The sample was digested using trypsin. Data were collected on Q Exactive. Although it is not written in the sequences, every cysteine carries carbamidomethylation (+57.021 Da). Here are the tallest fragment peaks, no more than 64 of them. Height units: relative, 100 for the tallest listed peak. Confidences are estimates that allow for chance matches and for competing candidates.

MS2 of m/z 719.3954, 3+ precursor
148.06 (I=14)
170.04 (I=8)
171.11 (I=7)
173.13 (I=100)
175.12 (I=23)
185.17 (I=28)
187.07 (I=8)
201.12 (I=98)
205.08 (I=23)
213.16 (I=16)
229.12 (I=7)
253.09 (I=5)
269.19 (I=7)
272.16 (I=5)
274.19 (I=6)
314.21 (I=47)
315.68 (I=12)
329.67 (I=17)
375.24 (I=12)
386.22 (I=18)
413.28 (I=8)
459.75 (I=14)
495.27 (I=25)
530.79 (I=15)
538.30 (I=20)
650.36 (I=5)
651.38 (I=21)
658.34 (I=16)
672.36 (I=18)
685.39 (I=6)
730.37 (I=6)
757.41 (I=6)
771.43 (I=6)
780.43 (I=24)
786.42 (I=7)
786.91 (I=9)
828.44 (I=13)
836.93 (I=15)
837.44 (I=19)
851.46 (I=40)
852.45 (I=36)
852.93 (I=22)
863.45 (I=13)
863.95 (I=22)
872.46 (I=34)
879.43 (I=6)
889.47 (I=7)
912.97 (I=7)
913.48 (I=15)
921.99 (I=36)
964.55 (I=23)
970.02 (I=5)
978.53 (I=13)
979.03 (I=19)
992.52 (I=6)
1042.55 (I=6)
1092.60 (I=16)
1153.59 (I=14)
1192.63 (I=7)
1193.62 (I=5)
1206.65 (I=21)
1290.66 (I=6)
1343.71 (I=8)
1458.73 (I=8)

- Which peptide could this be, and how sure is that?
  SLIVATLDHNQLAELYTVR
ID confidence: 0.99

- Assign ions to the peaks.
  VA internal 171.11
a2 173.13
y1 175.12
IV-CO internal 185.17
b2 201.12
IV internal 213.16
LD internal 229.12
DH internal 253.09
VAT internal 272.16
y2 274.19
b3 314.21
y3 375.24
b4 413.28
y4 538.30
y5 651.38
y11(2+) 672.36
y6 780.43
y13(2+) 786.42
y13(2+) isotope 786.91
y14(2+) 836.93
y14(2+) isotope 837.44
y7 851.46
y15-H2O(2+) 863.45
y15-NH3(2+) 863.95
y15(2+) 872.46
y16-NH3(2+) 913.48
y16(2+) 921.99
y8 964.55
y17-NH3(2+) 970.02
y17(2+) 978.53
y17(2+) isotope 979.03
y9 1092.60
b11 1192.63
y10 1206.65
y11 1343.71
y12 1458.73

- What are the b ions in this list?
  b2, b3, b4 and b11.

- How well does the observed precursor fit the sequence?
  The mass error is +0.3 ppm, as the calculated m/z is 719.3952.

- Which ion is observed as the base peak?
  At m/z 173.13 the ion is a2, which denotes the first 2 residues (SL), charge 1+, minus CO.

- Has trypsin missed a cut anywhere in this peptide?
  No.